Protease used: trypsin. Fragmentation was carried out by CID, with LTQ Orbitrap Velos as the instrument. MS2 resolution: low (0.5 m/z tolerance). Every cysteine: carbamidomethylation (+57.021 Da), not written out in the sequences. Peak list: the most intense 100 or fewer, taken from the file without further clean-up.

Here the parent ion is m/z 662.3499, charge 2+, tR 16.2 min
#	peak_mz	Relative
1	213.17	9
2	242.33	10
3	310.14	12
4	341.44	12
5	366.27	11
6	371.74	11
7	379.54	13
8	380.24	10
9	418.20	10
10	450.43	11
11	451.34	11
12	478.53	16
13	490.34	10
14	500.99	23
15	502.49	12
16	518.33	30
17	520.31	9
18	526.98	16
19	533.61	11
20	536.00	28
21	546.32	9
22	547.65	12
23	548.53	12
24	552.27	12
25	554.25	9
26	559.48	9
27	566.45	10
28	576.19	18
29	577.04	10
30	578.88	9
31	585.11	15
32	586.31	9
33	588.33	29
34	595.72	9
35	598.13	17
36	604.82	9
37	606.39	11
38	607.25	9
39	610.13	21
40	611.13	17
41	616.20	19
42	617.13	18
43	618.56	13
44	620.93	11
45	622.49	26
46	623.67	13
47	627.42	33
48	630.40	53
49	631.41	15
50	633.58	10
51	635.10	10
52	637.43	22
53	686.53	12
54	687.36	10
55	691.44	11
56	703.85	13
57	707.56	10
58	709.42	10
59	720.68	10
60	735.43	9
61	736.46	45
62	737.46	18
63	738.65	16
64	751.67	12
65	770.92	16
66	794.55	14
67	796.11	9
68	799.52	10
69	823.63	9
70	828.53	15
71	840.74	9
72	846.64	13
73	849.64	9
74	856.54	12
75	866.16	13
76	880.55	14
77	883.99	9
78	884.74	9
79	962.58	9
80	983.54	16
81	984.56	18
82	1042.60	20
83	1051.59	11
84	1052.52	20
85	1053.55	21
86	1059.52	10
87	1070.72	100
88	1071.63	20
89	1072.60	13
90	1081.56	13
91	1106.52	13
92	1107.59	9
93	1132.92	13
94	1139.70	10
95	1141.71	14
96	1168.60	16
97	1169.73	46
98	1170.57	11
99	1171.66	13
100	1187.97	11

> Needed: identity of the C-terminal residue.
K = lysine.

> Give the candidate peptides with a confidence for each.
* SR[+10.0083]PQSAVSCSVK[+8.0142] (confidence 99%)

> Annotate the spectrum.
  341.44 y3
  451.34 a4
  566.45 b5
  588.33 y5
  637.43 b6
  736.46 b7
  737.46 b7 iso1
  823.63 b8
  983.54 b9
  1052.52 b10-H2O or y10-H2O
  1053.55 b10-NH3 or y10-NH3
  1070.72 y10
  1071.63 y10 iso1
  1169.73 b11
  1170.57 b11 iso1